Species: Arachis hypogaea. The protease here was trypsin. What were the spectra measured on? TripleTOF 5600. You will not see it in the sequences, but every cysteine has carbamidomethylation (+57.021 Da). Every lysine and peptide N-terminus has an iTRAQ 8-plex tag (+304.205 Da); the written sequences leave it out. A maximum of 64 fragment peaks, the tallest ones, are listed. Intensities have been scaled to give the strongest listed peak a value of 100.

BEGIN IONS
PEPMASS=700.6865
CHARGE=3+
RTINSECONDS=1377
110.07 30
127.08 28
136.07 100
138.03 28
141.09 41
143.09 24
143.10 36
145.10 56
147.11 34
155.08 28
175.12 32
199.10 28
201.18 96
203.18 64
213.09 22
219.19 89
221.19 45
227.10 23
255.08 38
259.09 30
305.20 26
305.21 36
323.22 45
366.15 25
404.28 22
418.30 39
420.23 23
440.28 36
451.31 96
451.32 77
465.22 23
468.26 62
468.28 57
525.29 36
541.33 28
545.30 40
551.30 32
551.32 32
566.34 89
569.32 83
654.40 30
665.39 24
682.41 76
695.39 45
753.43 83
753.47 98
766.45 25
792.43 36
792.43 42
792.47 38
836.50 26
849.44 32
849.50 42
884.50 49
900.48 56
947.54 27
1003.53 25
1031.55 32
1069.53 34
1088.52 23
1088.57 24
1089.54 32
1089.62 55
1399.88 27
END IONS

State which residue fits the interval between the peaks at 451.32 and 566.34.
A difference of 115.02 is observed; it matches aspartate (D), residue mass 115.03.

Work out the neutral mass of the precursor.
Evaluating 3 × (m/z − 1.00728) gives 2099.038 Da.

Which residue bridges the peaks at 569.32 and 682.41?
The distance between the peaks is 113.09, which fits the residue mass of leucine or isoleucine (L/I), 113.08.

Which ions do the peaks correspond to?
451.32  y1
566.34  y2
695.39  y3
792.43  y4
1069.53  y7
468.28  b1
569.32  b2
682.41  b3
753.43  b4
900.48  b5
1088.52  b7
551.30  b2-H2O
440.28  a1
541.33  a2
654.40  a3
305.21  cleaved tag

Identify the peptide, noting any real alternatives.
YTIAM[+15.9949]MGYGPEDK
Estimated probability: 98%

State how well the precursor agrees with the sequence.
The computed m/z is 700.6916; the error is therefore -7.2 ppm.

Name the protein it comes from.
lactoylglutathione lyase (Ahy_A03g014445, A0A445DY22), residues 272 to 284.

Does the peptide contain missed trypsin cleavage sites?
None present.